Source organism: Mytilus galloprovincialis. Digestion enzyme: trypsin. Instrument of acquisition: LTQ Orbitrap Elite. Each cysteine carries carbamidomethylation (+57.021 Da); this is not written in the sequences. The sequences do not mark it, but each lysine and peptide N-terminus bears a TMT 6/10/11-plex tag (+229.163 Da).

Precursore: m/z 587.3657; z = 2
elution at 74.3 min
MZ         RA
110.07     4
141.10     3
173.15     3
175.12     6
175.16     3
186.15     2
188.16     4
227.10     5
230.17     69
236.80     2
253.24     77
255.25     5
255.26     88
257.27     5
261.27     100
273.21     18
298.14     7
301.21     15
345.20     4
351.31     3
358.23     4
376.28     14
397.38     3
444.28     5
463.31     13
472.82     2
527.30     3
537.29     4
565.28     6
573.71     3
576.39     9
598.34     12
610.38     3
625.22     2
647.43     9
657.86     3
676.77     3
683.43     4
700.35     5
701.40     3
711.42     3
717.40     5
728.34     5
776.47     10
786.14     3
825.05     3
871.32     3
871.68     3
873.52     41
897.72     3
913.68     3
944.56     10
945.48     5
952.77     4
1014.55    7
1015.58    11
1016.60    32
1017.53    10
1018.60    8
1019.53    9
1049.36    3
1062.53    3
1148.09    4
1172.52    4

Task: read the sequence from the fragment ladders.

The neutral mass of the precursor (m/z 587.3657, 2+) is 1172.717 Da.

y series, read from the C-terminus, starting from water plus a proton (19.018):
y1 376.28: +357.26 = K(+229.16)
y2 463.31: +87.03 = S
y3 576.39: +113.08 = L/I
y4 647.43: +71.04 = A
y5 776.47: +129.04 = E
y6 873.52: +97.05 = P
Final y -> MH+: 300.20 = A with the terminal +229.16

b ladder as read from the N-terminus, with a proton (1.007) as the base:
b1 301.21: +300.20 = A with the terminal +229.16
b3 527.30: +226.09 = a gap that may be E + P (this step gives no order)
b4 598.34: +71.04 = A
b5 711.42: +113.08 = L/I
Between the last b ion and the whole peptide (MH+ - H2O): 444.29 = a gap that may be K(+229.16) + S (this step gives no order)

The match is the peptide APEAISK. Its calculated mass is 1172.717 Da. The mass differences alone cannot distinguish L from I.

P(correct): 0.99
Explained peaks:
whole tag: 230.17
a1: 273.21
PEA internal: 298.14
b1: 301.21
y1: 376.28
y2: 463.31
b3: 527.30
y3: 576.39
b4: 598.34
y4: 647.43
a5: 683.43
b5: 711.42
y5: 776.47
y6: 873.52